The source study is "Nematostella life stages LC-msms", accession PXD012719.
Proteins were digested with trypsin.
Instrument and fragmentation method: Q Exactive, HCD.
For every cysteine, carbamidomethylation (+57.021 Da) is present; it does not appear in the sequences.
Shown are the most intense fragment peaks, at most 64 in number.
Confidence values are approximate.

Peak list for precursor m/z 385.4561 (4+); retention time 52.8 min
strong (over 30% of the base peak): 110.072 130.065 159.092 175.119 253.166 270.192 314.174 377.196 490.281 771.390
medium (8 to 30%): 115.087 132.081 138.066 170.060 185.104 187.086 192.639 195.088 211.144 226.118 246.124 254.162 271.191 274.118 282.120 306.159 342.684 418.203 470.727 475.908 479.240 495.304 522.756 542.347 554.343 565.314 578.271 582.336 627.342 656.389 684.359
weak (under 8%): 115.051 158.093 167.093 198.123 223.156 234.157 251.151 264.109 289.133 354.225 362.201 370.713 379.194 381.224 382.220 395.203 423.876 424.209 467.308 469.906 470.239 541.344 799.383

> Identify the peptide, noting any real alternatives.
{"IRPQSWSGHIAMR": 0.99}

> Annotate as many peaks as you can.
253.166 b2-NH3; 377.196 y3; 110.072 imm H; 490.281 y4; 159.092 imm W; 314.174 y5++; 270.192 b2; 175.119 y1; 771.390 y7; 254.162 RP internal; 282.120 SGH internal; 342.684 y6++; 470.727 y8-NH3++; 684.359 y6; 475.908 y12+++; 246.124 SW-CO internal; 495.304 b4; 578.271 y10-NH3++; 226.118 PQ internal; 306.159 y2; 582.336 b5; 195.088 GH internal; 627.342 y5; 554.343 a5; 274.118 SW internal; 565.314 b5-NH3; 522.756 y9++; 479.240 y8++; 223.156 HI-CO internal; 264.109 SGH-H2O internal; 167.093 GH-CO internal; 424.209 y11+++ isotope; 467.308 a4; 289.133 y2-NH3; 470.239 y8-H2O++; 423.876 y11+++; 382.220 RPQ internal; 395.203 SGHI internal; 198.123 PQ-CO internal; 251.151 HI internal; 158.093 y1-NH3

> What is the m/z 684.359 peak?
m/z: 684.359 | Ion: y6 | Description: the last 6 residues (GHIAMR), charge 1+